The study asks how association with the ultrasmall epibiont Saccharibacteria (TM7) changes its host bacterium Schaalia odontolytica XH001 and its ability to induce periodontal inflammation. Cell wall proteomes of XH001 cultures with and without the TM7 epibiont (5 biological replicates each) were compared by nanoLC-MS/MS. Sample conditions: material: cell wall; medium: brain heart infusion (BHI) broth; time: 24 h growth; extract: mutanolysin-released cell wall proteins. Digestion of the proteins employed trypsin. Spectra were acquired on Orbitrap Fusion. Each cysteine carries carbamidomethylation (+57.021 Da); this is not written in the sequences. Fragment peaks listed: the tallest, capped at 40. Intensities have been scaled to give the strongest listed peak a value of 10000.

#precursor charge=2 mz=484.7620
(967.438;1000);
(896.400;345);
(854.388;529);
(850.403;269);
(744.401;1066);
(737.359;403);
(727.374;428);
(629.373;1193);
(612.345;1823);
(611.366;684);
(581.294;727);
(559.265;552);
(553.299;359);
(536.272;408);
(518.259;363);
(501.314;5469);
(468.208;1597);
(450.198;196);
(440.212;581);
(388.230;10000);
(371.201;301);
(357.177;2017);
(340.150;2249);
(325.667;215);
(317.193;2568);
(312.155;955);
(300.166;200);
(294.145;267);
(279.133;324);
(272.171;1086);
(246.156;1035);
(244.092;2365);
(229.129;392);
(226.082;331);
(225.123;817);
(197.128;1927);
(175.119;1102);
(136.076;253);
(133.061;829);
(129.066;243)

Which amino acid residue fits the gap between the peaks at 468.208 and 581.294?
The interval measures 113.086 and matches leucine or isoleucine (L/I), residue mass 113.084.

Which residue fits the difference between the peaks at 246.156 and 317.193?
gap=71.037; residue=alanine (A); residue mass=71.037

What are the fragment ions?
175.119 y1+ | 197.128 a2+ | 225.123 b2+ | 229.129 y2-NH3+ | 244.092 internal DQ | 246.156 y2+ | 300.166 y3-NH3+ | 312.155 a3+ | 317.193 y3+ | 340.150 b3+ | 357.177 internal IDQ | 371.201 y4-NH3+ | 388.230 y4+ | 440.212 a4+ | 450.198 b4-H2O+ | 468.208 b4+ | 501.314 y5+ | 553.299 a5+ | 581.294 b5+ | 612.345 y6-NH3+ | 629.373 y6+ | 727.374 y7-NH3+ | 744.401 y7+

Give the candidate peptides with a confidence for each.
(pyro)-QIDQIAAAR
Assignment confidence: firm, 99%

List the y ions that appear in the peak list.
y1, y2, y3, y4, y5, y6 and y7.

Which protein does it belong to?
Large ribosomal subunit protein bL9 (rplI, A0A0V8RZ27), residues 49 to 57.